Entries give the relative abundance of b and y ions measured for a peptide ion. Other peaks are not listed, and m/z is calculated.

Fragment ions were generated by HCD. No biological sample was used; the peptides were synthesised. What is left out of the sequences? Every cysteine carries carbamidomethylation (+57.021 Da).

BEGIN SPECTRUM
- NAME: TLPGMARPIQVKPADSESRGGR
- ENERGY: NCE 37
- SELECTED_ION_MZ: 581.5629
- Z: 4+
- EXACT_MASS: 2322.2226
pic 175.12 intensité 123 [y1]
pic 215.14 intensité 122 [b2]
pic 266.65 intensité 176 [y5 2+]
pic 344.50 intensité 38 [y10 3+]
pic 374.69 intensité 404 [y7 2+]
pic 467.72 intensité 45 [y9 2+]
pic 516.25 intensité 737 [y10 2+]
pic 580.29 intensité 89 [y11 2+]
pic 608.67 intensité 70 [y17 3+]
pic 629.83 intensité 65 [y12 2+]
pic 652.35 intensité 144 [y18 3+]
pic 671.35 intensité 519 [y19 3+]
pic 698.04 intensité 162 [b20 3+]
pic 703.70 intensité 999 [y20 3+]
pic 748.37 intensité 46 [y7]
pic 750.40 intensité 44 [y14 2+]
pic 798.93 intensité 83 [y15 2+]
pic 1031.49 intensité 75 [y10]
END SPECTRUM

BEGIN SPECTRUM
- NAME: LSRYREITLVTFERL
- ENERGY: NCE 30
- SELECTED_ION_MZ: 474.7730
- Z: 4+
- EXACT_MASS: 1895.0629
pic 132.10 intensité 240 [y1]
pic 201.12 intensité 56 [b2]
pic 282.66 intensité 44 [y4 2+]
pic 288.20 intensité 67 [y2]
pic 333.18 intensité 67 [y5 2+]
pic 338.70 intensité 17 [b5 2+]
pic 340.53 intensité 21 [b8 3+]
pic 382.72 intensité 27 [y6 2+]
pic 403.22 intensité 46 [b6 2+]
pic 417.25 intensité 335 [y3]
pic 439.26 intensité 18 [y7 2+]
pic 444.93 intensité 29 [b11 3+]
pic 459.76 intensité 36 [b7 2+]
pic 510.29 intensité 397 [b8 2+]
pic 564.31 intensité 555 [y4]
pic 566.83 intensité 999 [b9 2+]
pic 616.36 intensité 448 [b10 2+]
pic 665.36 intensité 809 [y5]
pic 666.89 intensité 72 [b11 2+]
pic 764.43 intensité 190 [y6]
END SPECTRUM

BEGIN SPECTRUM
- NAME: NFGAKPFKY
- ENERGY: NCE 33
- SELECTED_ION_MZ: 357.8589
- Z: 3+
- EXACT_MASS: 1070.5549
pic 182.08 intensité 429 [y1]
pic 262.12 intensité 55 [b2]
pic 277.65 intensité 306 [y4 2+]
pic 310.18 intensité 867 [y2]
pic 341.70 intensité 125 [y5 2+]
pic 377.22 intensité 53 [y6 2+]
pic 405.73 intensité 147 [y7 2+]
pic 457.24 intensité 343 [y3]
pic 518.27 intensité 25 [b5]
pic 554.30 intensité 999 [y4]
pic 682.39 intensité 85 [y5]
pic 810.45 intensité 31 [y7]
END SPECTRUM

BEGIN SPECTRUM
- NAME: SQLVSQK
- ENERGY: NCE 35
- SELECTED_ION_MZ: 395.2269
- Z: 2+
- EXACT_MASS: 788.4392
pic 147.11 intensité 261 [y1]
pic 216.10 intensité 999 [b2]
pic 231.14 intensité 10 [y4 2+]
pic 275.17 intensité 131 [y2]
pic 329.18 intensité 93 [b3]
pic 362.20 intensité 833 [y3]
pic 428.25 intensité 30 [b4]
pic 461.27 intensité 333 [y4]
pic 515.28 intensité 1 [b5]
pic 574.36 intensité 407 [y5]
pic 702.41 intensité 7 [y6]
END SPECTRUM

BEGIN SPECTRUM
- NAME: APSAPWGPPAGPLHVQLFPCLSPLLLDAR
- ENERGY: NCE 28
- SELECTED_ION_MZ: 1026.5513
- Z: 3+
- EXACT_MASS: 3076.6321
pic 169.10 intensité 62 [b2]
pic 175.12 intensité 39 [y1]
pic 246.16 intensité 299 [y2]
pic 256.13 intensité 151 [b3]
pic 327.17 intensité 301 [b4]
pic 361.18 intensité 29 [y3]
pic 424.22 intensité 34 [b5]
pic 474.27 intensité 29 [y4]
pic 579.32 intensité 16 [y10 2+]
pic 587.35 intensité 18 [y5]
pic 610.30 intensité 104 [b6]
pic 627.85 intensité 228 [y11 2+]
pic 667.32 intensité 256 [b7]
pic 668.84 intensité 176 [b14 2+]
pic 701.38 intensité 84 [y12 2+]
pic 718.38 intensité 151 [b15 2+]
pic 764.37 intensité 14 [b8]
pic 782.41 intensité 218 [b16 2+]
pic 797.49 intensité 134 [y7]
pic 838.95 intensité 296 [b17 2+]
pic 884.52 intensité 139 [y8]
pic 912.48 intensité 494 [b18 2+]
pic 932.46 intensité 31 [b10]
pic 940.02 intensité 38 [y16 2+]
pic 961.01 intensité 22 [b19 2+]
pic 989.48 intensité 34 [b11]
pic 997.60 intensité 54 [y9]
pic 1041.02 intensité 19 [b20 2+]
pic 1073.60 intensité 29 [y19 2+]
pic 1097.57 intensité 32 [b21 2+]
pic 1141.08 intensité 38 [b22 2+]
pic 1157.63 intensité 136 [y10]
pic 1157.64 intensité 136 [y21 2+]
pic 1199.62 intensité 41 [b13]
pic 1206.17 intensité 463 [y22 2+]
pic 1234.68 intensité 275 [y23 2+]
pic 1254.69 intensité 999 [y11]
pic 1327.72 intensité 91 [y24 2+]
pic 1336.68 intensité 24 [b14]
pic 1376.24 intensité 397 [y25 2+]
pic 1401.76 intensité 220 [y12]
pic 1411.76 intensité 23 [y26 2+]
pic 1416.75 intensité 27 [b27 2+]
pic 1455.28 intensité 49 [y27 2+]
pic 1514.84 intensité 87 [y13]
pic 1642.90 intensité 81 [y14]
pic 1741.97 intensité 29 [y15]
pic 1823.96 intensité 23 [b18]
END SPECTRUM

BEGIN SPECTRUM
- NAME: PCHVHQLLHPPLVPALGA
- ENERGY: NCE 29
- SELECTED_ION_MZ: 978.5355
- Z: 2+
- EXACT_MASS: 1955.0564
pic 260.16 intensité 99 [y3]
pic 395.15 intensité 184 [b3]
pic 428.25 intensité 595 [y5]
pic 494.22 intensité 168 [b4]
pic 527.32 intensité 43 [y6]
pic 561.78 intensité 132 [b9 2+]
pic 610.31 intensité 102 [b10 2+]
pic 631.28 intensité 96 [b5]
pic 715.38 intensité 273 [b12 2+]
pic 759.34 intensité 168 [b6]
pic 764.91 intensité 628 [b13 2+]
pic 834.51 intensité 818 [y9]
pic 848.96 intensité 246 [b15 2+]
pic 872.42 intensité 180 [b7]
pic 905.50 intensité 218 [b16 2+]
pic 971.57 intensité 41 [y10]
pic 985.50 intensité 338 [b8]
pic 1122.56 intensité 999 [b9]
pic 1197.74 intensité 41 [y12]
pic 1325.79 intensité 39 [y13]
pic 1462.85 intensité 156 [y14]
pic 1528.82 intensité 284 [b13]
END SPECTRUM

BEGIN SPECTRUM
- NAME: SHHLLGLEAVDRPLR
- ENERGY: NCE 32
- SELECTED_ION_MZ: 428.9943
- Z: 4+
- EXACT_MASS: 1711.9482
pic 175.12 intensité 218 [y1]
pic 181.58 intensité 20 [b3 2+]
pic 193.13 intensité 2 [y3 2+]
pic 225.10 intensité 204 [b2]
pic 238.12 intensité 31 [b4 2+]
pic 252.49 intensité 4 [y6 3+]
pic 271.18 intensité 554 [y4 2+]
pic 288.20 intensité 10 [y2]
pic 294.67 intensité 30 [b5 2+]
pic 323.18 intensité 58 [b6 2+]
pic 328.70 intensité 96 [y5 2+]
pic 356.88 intensité 4 [y9 3+]
pic 362.16 intensité 747 [b3]
pic 378.23 intensité 138 [y6 2+]
pic 379.72 intensité 40 [b7 2+]
pic 385.26 intensité 172 [y3]
pic 413.75 intensité 605 [y7 2+]
pic 444.24 intensité 13 [b8 2+]
pic 475.24 intensité 343 [b4]
pic 478.27 intensité 720 [y8 2+]
pic 496.96 intensité 15 [y13 3+]
pic 529.29 intensité 11 [b10 2+]
pic 534.81 intensité 160 [y9 2+]
pic 541.36 intensité 62 [y4]
pic 542.65 intensité 11 [y14 3+]
pic 563.32 intensité 999 [y10 2+]
pic 588.33 intensité 28 [b5]
pic 619.86 intensité 128 [y11 2+]
pic 645.35 intensité 121 [b6]
pic 656.38 intensité 11 [y5]
pic 676.41 intensité 22 [y12 2+]
pic 744.94 intensité 3 [y13 2+]
pic 755.45 intensité 6 [y6]
pic 758.43 intensité 16 [b7]
pic 826.49 intensité 7 [y7]
pic 887.47 intensité 3 [b8]
pic 955.53 intensité 4 [y8]
END SPECTRUM

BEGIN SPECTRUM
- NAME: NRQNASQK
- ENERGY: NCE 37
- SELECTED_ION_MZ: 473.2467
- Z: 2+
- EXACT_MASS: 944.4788
pic 147.11 intensité 999 [y1]
pic 257.13 intensité 176 [b4 2+]
pic 271.15 intensité 161 [b2]
pic 275.17 intensité 76 [y2]
pic 292.65 intensité 125 [b5 2+]
pic 336.16 intensité 61 [b6 2+]
pic 362.20 intensité 96 [y3]
pic 399.21 intensité 116 [b3]
pic 416.23 intensité 57 [y7 2+]
pic 433.24 intensité 51 [y4]
pic 513.25 intensité 542 [b4]
pic 584.29 intensité 500 [b5]
pic 671.32 intensité 649 [b6]
pic 799.38 intensité 298 [b7]
END SPECTRUM

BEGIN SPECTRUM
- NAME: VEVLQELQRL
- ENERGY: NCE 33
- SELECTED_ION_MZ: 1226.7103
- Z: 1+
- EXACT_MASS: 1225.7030
pic 229.12 intensité 602 [b2]
pic 288.20 intensité 149 [y2]
pic 328.19 intensité 687 [b3]
pic 416.26 intensité 231 [y3]
pic 441.27 intensité 349 [b4]
pic 529.35 intensité 593 [y4]
pic 569.33 intensité 317 [b5]
pic 658.39 intensité 163 [y5]
pic 698.37 intensité 572 [b6]
pic 811.46 intensité 293 [b7]
pic 939.51 intensité 113 [b8]
pic 998.60 intensité 999 [y8]
pic 1095.62 intensité 526 [b9]
END SPECTRUM